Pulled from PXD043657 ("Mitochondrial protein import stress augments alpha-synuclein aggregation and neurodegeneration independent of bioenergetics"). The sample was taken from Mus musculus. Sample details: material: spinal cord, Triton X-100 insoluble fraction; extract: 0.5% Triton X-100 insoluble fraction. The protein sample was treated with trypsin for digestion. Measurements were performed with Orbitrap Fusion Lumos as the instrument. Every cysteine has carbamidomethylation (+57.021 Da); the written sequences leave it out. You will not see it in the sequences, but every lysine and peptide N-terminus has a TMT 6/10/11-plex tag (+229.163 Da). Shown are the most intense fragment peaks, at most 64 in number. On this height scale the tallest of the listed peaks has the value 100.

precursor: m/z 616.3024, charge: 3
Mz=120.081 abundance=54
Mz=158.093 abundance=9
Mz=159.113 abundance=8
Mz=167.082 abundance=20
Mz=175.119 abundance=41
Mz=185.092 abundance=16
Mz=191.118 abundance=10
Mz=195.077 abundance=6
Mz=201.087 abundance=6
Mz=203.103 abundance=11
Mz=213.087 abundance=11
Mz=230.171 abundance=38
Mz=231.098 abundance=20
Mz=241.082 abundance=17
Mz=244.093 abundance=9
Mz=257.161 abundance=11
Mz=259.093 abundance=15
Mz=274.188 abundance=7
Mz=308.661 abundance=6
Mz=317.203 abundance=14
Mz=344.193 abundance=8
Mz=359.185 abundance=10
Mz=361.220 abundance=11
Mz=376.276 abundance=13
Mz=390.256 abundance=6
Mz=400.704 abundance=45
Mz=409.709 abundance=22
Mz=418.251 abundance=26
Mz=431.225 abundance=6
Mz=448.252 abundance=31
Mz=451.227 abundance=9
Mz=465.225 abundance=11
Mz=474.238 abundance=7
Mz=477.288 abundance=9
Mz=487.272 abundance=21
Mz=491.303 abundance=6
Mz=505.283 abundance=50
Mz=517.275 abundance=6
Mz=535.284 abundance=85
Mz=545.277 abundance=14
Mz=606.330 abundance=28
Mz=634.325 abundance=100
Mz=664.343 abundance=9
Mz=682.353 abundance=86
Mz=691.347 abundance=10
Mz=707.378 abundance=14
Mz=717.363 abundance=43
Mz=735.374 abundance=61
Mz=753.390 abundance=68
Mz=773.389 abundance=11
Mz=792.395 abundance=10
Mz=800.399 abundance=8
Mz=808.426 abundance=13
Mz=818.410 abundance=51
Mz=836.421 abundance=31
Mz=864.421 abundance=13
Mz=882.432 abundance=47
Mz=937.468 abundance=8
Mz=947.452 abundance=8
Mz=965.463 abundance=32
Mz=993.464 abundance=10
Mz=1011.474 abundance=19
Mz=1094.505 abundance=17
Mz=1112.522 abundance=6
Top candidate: STSETTEEAFSSSVR 0.99
Calculated mass: 1845.8795 Da | Mass error: +3.2 ppm | Share of listed intensity explained: 84% | Backbone bonds with an ion: 14 of 14 | Protein: MICOS complex subunit Mic60 (Immt, Q8CAQ8) | Protein positions: 180-194 | Species: Mus musculus
Ions assigned:
Mz=120.081 abundance=54 ion=immonium F
Mz=158.093 abundance=9 ion=y1-NH3
Mz=159.113 abundance=8 ion=unassigned
Mz=167.082 abundance=20 ion=unassigned
Mz=175.119 abundance=41 ion=y1
Mz=185.092 abundance=16 ion=TT-H2O internal
Mz=191.118 abundance=10 ion=unassigned
Mz=195.077 abundance=6 ion=unassigned
Mz=201.087 abundance=6 ion=EA internal
Mz=203.103 abundance=11 ion=TT internal
Mz=213.087 abundance=11 ion=ET-H2O internal
Mz=230.171 abundance=38 ion=tag ion
Mz=231.098 abundance=20 ion=ET internal
Mz=241.082 abundance=17 ion=EE-H2O internal
Mz=244.093 abundance=9 ion=unassigned
Mz=257.161 abundance=11 ion=y2-NH3
Mz=259.093 abundance=15 ion=EE internal
Mz=274.188 abundance=7 ion=y2
Mz=308.661 abundance=6 ion=unassigned
Mz=317.203 abundance=14 ion=b1
Mz=344.193 abundance=8 ion=y3-NH3
Mz=359.185 abundance=10 ion=unassigned
Mz=361.220 abundance=11 ion=y3
Mz=376.276 abundance=13 ion=unassigned
Mz=390.256 abundance=6 ion=a2
Mz=400.704 abundance=45 ion=unassigned
Mz=409.709 abundance=22 ion=unassigned
Mz=418.251 abundance=26 ion=b2
Mz=431.225 abundance=6 ion=y4-NH3
Mz=448.252 abundance=31 ion=y4
Mz=451.227 abundance=9 ion=unassigned
Mz=465.225 abundance=11 ion=unassigned
Mz=474.238 abundance=7 ion=unassigned
Mz=477.288 abundance=9 ion=a3
Mz=487.272 abundance=21 ion=b3-H2O
Mz=491.303 abundance=6 ion=unassigned
Mz=505.283 abundance=50 ion=b3
Mz=517.275 abundance=6 ion=y5-H2O
Mz=535.284 abundance=85 ion=y5
Mz=545.277 abundance=14 ion=unassigned
Mz=606.330 abundance=28 ion=a4
Mz=634.325 abundance=100 ion=b4
Mz=664.343 abundance=9 ion=y6-H2O
Mz=682.353 abundance=86 ion=y6
Mz=691.347 abundance=10 ion=unassigned
Mz=707.378 abundance=14 ion=a5
Mz=717.363 abundance=43 ion=b5-H2O
Mz=735.374 abundance=61 ion=b5
Mz=753.390 abundance=68 ion=y7
Mz=773.389 abundance=11 ion=unassigned
Mz=792.395 abundance=10 ion=unassigned
Mz=800.399 abundance=8 ion=unassigned
Mz=808.426 abundance=13 ion=a6
Mz=818.410 abundance=51 ion=b6-H2O
Mz=836.421 abundance=31 ion=b6
Mz=864.421 abundance=13 ion=y8-H2O
Mz=882.432 abundance=47 ion=y8
Mz=937.468 abundance=8 ion=a7
Mz=947.452 abundance=8 ion=b7-H2O
Mz=965.463 abundance=32 ion=b7
Mz=993.464 abundance=10 ion=y9-H2O
Mz=1011.474 abundance=19 ion=y9
Mz=1094.505 abundance=17 ion=b8
Mz=1112.522 abundance=6 ion=y10